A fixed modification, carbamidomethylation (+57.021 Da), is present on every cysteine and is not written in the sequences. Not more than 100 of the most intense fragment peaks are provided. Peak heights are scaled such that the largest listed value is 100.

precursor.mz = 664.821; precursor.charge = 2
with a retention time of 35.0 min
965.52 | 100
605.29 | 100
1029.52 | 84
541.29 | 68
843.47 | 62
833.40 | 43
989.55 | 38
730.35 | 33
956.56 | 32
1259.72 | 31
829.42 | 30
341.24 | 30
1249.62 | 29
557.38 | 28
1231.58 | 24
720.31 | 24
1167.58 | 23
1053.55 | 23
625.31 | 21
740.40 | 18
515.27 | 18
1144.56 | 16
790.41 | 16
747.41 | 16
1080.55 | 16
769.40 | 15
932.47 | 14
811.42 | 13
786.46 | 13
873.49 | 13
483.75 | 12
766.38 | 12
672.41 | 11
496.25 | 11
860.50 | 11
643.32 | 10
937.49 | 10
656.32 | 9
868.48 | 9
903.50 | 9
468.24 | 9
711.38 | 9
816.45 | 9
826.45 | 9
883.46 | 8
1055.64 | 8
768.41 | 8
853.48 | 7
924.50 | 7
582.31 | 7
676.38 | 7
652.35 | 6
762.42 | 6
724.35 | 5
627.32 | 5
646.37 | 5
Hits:
- PSDPVLDPM[+15.9949]WR [70%]
- PSDPVLDPMW[+15.9949]R [20%]
- PSDPVLDP[+15.9949]MWR [5%]
Fragment ions for the first candidate: [(605.29, "y4"), (720.31, "y5"), (833.40, "y6"), (932.47, "y7"), (1029.52, "y8"), (515.27, "y8 2+"), (1144.56, "y9"), (1231.58, "y10"), (496.25, "b5"), (724.35, "b7"), (541.29, "y4-CH4SO"), (769.40, "y6-CH4SO"), (1080.55, "y9-CH4SO"), (1167.58, "y10-CH4SO"), (468.24, "a5"), (656.32, "p-NH3 2+")]

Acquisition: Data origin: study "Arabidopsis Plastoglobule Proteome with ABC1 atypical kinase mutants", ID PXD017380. The sample originates from Arabidopsis thaliana. Sample details: strain: Col-0; time: 2.5 weeks growth; medium: soil, 16 hour photoperiod. Digestion enzyme: trypsin. Acquisition instrument: Q Exactive.